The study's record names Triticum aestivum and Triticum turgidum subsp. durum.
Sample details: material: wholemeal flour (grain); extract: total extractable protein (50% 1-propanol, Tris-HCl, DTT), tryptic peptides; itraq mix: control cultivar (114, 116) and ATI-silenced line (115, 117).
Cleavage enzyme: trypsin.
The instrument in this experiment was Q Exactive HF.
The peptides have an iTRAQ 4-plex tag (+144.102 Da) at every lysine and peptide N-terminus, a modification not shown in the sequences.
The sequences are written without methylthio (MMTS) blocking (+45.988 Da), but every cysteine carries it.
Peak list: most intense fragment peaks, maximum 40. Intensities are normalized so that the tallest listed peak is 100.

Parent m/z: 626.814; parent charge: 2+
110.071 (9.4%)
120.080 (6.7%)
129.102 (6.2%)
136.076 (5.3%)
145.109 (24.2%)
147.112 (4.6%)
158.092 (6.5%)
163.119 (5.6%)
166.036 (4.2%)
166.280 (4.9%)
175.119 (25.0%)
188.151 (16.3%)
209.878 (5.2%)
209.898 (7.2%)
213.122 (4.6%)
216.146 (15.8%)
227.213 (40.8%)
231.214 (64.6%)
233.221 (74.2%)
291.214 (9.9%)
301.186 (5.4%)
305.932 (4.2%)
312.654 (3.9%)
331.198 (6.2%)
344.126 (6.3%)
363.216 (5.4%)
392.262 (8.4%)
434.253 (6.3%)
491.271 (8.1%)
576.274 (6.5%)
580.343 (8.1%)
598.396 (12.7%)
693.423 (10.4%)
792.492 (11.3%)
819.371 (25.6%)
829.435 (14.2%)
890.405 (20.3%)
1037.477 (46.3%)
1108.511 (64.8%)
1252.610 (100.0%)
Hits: {"AFAGWGTNER": 0.99}
Modified residues: only the fixed ones | Formula: C53[13C]3H81N16[15N]O16 | Monoisotopic mass: 1251.6118 Da | Measured neutral mass: 1251.613 Da
Ions assigned: 175.119: y(1), 576.274: y(5), 819.371: y(7), 890.405: y(8), 1037.477: y(9), 216.146: b(1), 363.216: b(2), 434.253: b(3), 491.271: b(4), 158.092: y(1)-NH3, 188.151: a(1), 1252.610: precursor, 120.080: imm. F, 145.109: intact tag